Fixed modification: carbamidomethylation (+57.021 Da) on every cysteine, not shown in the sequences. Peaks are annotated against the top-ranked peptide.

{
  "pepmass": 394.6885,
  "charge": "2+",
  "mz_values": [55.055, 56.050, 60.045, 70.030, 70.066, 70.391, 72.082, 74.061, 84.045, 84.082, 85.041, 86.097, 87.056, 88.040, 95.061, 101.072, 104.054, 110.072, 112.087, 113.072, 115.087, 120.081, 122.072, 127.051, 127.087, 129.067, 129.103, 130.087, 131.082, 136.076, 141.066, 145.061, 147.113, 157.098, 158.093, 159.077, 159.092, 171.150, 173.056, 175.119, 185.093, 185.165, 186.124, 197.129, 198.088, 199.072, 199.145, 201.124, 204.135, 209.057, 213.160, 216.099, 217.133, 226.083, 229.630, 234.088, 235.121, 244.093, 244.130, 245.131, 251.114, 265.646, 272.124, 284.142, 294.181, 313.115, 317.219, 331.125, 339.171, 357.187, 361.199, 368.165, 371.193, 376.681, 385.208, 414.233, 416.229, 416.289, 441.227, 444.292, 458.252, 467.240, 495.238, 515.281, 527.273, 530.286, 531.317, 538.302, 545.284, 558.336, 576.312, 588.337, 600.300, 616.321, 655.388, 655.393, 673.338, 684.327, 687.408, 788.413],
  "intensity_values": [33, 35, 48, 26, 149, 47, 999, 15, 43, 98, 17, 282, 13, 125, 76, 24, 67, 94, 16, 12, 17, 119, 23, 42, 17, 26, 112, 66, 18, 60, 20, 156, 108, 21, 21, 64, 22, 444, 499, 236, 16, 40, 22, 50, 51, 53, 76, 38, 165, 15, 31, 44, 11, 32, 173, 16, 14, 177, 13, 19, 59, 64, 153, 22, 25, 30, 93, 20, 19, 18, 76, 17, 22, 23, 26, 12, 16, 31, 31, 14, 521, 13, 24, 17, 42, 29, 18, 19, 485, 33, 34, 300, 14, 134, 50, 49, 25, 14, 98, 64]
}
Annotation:
ion	m/z
y1+ +R	175.119
y2+ +W	361.199
y3+ +P	458.252
y4+ +S	545.284
y5+ +A	616.321
y6+ +G	673.338
b2+ +DG	173.056
b3+ +A	244.093
b4+ +S	331.125
y1-NH3+	158.093
y3-NH3+	441.227
y4-H2O+	527.273
b3-H2O+	226.083
b4-H2O+	313.115
a1+	88.040
a2+	145.061
a3+	216.099
imm. S	60.045
imm. P	70.066
imm. R-NH3	112.087
imm. W	159.092
Putative peptide: DGASPWR
Assignment confidence: 99%
Formula: C34H49N11O11
Monoisotopic mass: 787.3613 Da
Bond coverage: 6 of 6
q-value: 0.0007
Taxon: Enterobacter cloacae
Residues the ladder does not order: none

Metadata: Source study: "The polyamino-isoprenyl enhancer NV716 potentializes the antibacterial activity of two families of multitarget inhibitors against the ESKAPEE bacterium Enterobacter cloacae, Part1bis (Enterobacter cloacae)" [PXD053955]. Biological source: Enterobacter cloacae. Experimental condition: strain: ATCC 23355; material: cell lysate; extract: streptavidin enrichment of click-labelled proteins. Digestion enzyme: trypsin. Data were collected on Q Exactive Plus. Processing: isotope clusters collapsed and converted to charge 1; other peaks left as measured.